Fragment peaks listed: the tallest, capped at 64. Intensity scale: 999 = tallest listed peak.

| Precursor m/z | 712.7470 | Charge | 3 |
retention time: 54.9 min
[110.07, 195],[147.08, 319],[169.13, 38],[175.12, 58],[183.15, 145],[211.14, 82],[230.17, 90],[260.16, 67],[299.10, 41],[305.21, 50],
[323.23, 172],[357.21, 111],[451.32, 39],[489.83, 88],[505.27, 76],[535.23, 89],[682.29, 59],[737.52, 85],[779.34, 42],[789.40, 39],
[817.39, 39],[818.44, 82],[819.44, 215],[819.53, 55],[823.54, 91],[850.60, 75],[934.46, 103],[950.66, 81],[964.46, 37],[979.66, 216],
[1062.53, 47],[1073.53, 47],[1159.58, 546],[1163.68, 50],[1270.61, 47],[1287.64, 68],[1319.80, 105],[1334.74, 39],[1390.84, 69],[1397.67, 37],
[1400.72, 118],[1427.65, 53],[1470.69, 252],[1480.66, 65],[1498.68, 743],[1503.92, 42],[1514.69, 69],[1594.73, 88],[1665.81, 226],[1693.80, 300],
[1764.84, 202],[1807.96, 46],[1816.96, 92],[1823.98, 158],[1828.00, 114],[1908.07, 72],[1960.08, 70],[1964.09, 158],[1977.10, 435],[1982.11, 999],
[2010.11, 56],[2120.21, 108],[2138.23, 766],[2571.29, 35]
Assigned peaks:
489.83	b3++
737.52	b1
818.44	y7
950.66	a3
505.27	y4
850.60	b2
175.12	y1
305.21	intact tag
ID: (tmtpro)-K(tmtpro)LQPQDALETQTR
Confidence: good, 90%
PTMs: a TMTpro tag on the N-terminus and a TMTpro tag on K1; Calculated mass: 2135.2196 Da; Cleavages seen: 6 of 12; From protein: mRNA cap guanine-N(7) methyltransferase (Rnmt, Q5U2U7); Taxon: Rattus norvegicus; Precursor neutral mass: 2135.219 Da

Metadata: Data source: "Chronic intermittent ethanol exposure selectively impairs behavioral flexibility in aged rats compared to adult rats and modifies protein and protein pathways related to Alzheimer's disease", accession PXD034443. Sample source (organism): Rattus norvegicus. Experimental condition: material: hippocampus; time: young adult (8 weeks old at start); tmt mix: ethanol gavage and water gavage rats; fraction: 7. Digestion protease: trypsin. Acquired on Q Exactive HF.